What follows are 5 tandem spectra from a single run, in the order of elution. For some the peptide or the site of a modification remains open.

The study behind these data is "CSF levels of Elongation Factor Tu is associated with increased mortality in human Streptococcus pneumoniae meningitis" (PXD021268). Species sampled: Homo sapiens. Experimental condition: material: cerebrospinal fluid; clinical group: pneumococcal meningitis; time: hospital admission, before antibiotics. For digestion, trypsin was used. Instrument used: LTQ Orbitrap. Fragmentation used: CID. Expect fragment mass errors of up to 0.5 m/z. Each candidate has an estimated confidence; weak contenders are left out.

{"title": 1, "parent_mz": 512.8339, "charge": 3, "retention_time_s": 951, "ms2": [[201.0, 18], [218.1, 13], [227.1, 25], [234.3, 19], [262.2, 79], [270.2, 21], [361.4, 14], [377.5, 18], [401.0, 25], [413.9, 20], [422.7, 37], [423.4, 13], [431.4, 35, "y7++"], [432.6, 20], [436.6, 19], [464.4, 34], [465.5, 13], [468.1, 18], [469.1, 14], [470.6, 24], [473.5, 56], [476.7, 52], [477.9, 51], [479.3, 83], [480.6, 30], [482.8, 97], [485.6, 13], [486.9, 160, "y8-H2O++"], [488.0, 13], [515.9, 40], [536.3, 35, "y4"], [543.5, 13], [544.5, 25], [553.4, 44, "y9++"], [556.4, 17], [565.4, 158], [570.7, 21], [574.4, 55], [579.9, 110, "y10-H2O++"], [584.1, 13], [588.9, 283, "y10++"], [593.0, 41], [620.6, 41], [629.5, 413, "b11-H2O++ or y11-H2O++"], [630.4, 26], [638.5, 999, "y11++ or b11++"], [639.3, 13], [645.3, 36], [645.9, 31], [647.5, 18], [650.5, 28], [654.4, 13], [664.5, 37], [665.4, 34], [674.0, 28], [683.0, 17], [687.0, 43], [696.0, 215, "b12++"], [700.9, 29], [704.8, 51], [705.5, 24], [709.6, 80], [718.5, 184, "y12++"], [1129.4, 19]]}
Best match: TC(+57.02)VADESAENC(+57.02)DK plus a calcium ion in place of two protons (+37.947 Da), site not determined, good, 90%
Protein: Albumin (ALB, P02768)

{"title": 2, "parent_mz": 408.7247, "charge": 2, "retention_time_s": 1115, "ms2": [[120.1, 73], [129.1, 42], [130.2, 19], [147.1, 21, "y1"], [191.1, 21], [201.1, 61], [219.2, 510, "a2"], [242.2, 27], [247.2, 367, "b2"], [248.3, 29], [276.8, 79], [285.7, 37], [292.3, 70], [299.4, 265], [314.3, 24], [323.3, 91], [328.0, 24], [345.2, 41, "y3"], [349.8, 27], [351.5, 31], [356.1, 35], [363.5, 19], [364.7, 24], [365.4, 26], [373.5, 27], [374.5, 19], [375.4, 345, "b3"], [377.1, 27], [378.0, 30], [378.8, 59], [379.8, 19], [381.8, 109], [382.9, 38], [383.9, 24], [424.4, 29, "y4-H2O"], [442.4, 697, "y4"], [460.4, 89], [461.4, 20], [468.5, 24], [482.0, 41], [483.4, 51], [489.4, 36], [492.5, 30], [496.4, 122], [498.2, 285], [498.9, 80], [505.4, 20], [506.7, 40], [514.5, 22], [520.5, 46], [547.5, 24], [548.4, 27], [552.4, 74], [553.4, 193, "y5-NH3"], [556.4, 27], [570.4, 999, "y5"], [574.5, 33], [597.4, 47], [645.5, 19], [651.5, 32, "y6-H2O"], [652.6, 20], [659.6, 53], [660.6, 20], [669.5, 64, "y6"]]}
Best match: FVQPPTK, firm, 99%
Formula: C39H61N9O10; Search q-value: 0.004; Protein: Kininogen-1 (KNG1, P01042); Order taken from the database: P5-T6

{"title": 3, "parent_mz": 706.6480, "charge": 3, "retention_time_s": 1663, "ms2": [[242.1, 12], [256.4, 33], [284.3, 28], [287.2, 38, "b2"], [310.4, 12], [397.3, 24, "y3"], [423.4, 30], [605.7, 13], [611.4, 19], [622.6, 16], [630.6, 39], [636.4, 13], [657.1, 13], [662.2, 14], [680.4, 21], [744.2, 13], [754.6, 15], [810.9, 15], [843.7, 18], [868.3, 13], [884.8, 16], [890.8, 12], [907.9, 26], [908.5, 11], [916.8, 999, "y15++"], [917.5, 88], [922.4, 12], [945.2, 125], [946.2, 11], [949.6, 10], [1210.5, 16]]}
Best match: (+57.02)-TQPNLDNC(+57.02)PFHDQPHLK, speculative, 35%

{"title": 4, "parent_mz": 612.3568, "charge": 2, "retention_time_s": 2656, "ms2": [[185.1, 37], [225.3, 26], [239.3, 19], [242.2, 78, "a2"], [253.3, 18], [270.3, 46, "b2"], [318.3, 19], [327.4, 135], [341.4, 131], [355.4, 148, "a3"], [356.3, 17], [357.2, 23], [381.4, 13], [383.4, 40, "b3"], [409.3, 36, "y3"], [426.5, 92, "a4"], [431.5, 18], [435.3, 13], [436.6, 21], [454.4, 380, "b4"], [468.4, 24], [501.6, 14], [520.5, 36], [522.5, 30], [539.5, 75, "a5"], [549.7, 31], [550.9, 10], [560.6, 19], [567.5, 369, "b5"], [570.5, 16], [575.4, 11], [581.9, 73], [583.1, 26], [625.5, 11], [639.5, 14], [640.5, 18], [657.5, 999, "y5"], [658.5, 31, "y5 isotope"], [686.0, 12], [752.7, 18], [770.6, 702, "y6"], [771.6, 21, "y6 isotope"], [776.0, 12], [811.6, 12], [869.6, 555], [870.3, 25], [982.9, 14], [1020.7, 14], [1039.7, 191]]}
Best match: (+57.02)-VILALFTYVK, fair, 65%

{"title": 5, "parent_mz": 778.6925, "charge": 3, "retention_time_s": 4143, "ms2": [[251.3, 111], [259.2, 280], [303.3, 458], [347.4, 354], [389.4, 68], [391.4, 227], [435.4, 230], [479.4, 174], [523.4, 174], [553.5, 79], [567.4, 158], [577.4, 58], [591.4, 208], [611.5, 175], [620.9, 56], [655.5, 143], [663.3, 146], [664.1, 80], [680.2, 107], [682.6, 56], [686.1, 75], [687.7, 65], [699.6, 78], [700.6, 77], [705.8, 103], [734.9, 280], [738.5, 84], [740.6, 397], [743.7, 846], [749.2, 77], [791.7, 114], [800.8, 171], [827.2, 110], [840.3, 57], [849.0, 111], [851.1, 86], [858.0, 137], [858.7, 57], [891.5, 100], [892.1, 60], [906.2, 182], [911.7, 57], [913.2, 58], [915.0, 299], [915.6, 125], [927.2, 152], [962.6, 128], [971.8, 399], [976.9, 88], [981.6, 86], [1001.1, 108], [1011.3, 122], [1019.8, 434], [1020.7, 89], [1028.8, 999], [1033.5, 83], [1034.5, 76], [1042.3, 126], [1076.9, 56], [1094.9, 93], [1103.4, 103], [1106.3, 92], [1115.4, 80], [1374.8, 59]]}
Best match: unassigned